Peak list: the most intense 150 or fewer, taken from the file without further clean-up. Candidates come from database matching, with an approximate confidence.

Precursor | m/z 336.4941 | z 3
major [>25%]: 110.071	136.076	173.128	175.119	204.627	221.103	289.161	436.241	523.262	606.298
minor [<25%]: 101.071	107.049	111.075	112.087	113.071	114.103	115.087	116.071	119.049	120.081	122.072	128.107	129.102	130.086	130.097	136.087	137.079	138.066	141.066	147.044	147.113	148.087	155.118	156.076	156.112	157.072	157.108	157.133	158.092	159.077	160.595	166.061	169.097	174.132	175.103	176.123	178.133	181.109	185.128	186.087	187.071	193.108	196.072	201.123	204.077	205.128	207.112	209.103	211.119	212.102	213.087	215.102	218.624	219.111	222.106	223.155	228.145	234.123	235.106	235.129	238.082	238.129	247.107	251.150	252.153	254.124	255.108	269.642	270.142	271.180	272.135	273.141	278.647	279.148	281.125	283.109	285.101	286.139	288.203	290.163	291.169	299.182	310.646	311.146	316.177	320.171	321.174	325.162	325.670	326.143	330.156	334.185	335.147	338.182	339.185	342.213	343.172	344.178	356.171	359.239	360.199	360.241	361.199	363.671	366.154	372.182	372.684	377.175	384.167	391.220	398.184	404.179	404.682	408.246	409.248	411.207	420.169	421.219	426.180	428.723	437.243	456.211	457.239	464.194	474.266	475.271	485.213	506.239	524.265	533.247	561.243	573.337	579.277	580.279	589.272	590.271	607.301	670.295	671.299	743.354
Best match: SLHM(+15.99)YANR, 0.99
Modifications: oxidation on M4
Formula: C42H66N14O13S
Cleavages seen: 6 of 7
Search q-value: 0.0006
Source protein: Apolipoprotein B-100 (APOB, P04114)
Residues: 1203-1210
Organism: Homo sapiens
Residues the ladder does not order: S1-L2
Peak assignments: y1 175.119 | y2 289.161 | y3 360.199 | y4 523.262 | y5 670.295 | y6^2+ 404.179 | b2 201.123 | b3 338.182 | b4 485.213 | y1-H2O 157.108 | y1-NH3 158.092 | y2-NH3 272.135 | y3-NH3 343.172 | y4-NH3 506.239 | y5-CH4SO 606.298 | y6-CH4SO 743.354 | y6-CH4SO^2+ 372.182 | b3-H2O 320.171 | b4-CH4SO 421.219 | a2 173.128 | internal AN 186.087 | internal YA-CO 207.112 | internal LH-CO 223.155 | internal YA 235.106 | internal LH 251.150 | internal HM(+15.99) 285.101 | internal LHM(+15.99) 398.184 | immonium H 110.071 | immonium R-NH3 112.087 | immonium Y 136.076 | immonium H M+1 111.075 | immonium Y M+1 137.079 | a2 M+1 174.132 | y1 M+1 176.123 | internal LH M+1 252.153 | y2-NH3 M+1 273.141 | y2 M+1 290.163 | y2 M+2 291.169 | b3-H2O M+1 321.174 | b3 M+1 339.185 | y3-NH3 M+1 344.178 | y3 M+1 361.199 | y6-CH4SO^2+ M+1 372.684 | y6^2+ M+1 404.682 | y4 M+1 524.265 | y5-CH4SO M+1 607.301 | y5 M+1 671.299
Probably mixed in: ARAHVDALR [z=3] - b2 228.145 | y2 288.203 | b3 299.182 | y3 359.239 | b4 436.241 | y4 474.266 | y5 573.337

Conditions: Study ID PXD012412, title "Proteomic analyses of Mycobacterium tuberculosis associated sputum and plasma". Species in the dataset: Mycobacterium tuberculosis and Homo sapiens. Sample conditions: material: blood plasma; extract: FASP tryptic digest. Enzymatic digestion was performed using trypsin. Run on Q Exactive, fragmented with HCD.